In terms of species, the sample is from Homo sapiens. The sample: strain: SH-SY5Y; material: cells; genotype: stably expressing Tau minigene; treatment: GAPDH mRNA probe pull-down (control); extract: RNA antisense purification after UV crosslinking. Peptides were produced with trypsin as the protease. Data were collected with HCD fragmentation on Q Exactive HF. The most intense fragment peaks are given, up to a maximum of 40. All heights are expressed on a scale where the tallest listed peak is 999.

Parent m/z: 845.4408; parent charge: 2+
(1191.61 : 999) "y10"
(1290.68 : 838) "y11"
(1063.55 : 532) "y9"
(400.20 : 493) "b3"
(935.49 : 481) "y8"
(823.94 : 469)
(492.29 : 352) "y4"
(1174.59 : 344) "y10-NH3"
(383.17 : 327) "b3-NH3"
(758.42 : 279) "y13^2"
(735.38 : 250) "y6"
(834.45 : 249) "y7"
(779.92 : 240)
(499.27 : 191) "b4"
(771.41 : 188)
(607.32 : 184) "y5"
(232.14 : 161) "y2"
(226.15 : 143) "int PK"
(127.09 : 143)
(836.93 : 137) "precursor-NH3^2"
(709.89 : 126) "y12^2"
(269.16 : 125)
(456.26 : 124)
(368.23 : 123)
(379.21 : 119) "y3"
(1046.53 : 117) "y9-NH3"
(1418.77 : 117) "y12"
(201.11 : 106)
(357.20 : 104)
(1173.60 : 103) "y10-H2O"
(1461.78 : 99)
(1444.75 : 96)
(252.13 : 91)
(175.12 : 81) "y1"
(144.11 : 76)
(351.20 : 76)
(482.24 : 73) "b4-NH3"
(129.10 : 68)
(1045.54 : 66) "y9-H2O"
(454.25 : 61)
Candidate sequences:
1. (+43.01)-MPKVQQTVQDLFGR (uncertain, 60%)
2. MPK(+43.01)VQQTVQDLFGR (outside chance, 30%)
Measured neutral mass: 1688.867 Da